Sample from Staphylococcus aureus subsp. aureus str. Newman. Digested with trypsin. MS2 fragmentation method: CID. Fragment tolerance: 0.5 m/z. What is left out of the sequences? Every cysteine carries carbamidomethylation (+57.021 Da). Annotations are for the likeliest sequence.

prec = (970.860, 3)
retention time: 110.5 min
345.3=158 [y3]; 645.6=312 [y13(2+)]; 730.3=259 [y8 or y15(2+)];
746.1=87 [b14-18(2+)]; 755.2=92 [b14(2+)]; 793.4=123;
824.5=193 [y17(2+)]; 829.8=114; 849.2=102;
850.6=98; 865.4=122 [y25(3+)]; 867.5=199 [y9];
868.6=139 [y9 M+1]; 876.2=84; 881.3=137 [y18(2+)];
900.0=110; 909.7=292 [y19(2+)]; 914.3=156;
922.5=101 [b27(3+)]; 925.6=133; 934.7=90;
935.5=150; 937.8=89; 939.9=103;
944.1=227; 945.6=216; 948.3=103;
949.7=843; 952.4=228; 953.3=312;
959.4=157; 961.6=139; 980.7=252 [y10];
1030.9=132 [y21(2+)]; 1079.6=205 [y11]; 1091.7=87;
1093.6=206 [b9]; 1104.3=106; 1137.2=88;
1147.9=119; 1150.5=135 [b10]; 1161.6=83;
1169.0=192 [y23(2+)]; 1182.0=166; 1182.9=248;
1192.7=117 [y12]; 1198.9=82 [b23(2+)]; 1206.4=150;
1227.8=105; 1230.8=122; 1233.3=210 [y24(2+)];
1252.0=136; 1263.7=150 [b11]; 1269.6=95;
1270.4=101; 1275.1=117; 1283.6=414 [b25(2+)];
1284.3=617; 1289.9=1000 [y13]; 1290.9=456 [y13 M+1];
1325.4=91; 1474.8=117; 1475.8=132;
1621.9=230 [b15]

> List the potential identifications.
- LGFKEM[Oxidation]EEIGLSTGLPLVLHGGTGIPTK, 99%

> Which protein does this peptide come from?
Fructose-bisphosphate aldolase (fba, P67477), residues 190 to 217.

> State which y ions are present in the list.
y3, y9, y10, y11, y12, y13, y17, y18, y19, y21, y23, y24 and y25.

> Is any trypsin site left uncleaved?
Yes: after K4 (1 in all).